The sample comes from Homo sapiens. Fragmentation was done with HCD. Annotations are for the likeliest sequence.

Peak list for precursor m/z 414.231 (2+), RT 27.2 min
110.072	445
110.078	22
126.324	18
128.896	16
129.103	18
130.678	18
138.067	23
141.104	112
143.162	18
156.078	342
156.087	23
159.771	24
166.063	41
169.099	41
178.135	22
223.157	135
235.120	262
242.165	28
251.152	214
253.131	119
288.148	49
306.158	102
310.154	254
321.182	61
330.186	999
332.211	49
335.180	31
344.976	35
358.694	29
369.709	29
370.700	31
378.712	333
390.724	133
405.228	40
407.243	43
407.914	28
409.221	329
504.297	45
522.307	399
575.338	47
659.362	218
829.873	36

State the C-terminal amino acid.
It is histidine (H).

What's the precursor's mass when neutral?
Neutral mass: 826.447 Da; formula: (m/z − 1.00728) × 2.

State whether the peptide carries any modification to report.
The answer is no.

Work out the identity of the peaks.
110.072: H immonium
138.067: y1-H2O
141.104: a2
156.078: y1
169.099: b2
223.157: internal HL-CO
235.120: y2-H2O
251.152: internal HL
253.131: y2
288.148: b3-H2O
306.158: b3
310.154: y3
330.186: y6++
378.712: y7++
405.228: precursor-H2O++
407.243: internal HLVG
409.221: y4
504.297: internal PHLVG
522.307: y5
575.338: b6
659.362: y6

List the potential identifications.
APHLVGPH, probability 99%

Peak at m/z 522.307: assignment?
At m/z 522.307: y5, corresponding to the last 5 residues (LVGPH), charge 1+.

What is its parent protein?
Oxaloacetate tautomerase FAHD2B, mitochondrial (FAHD2B, Q6P2I3), residues 34 to 41 (shared; other genes: 1).

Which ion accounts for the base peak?
The ion observed at m/z 330.186 is y6++. It represents the last 6 residues (HLVGPH), charge 2+.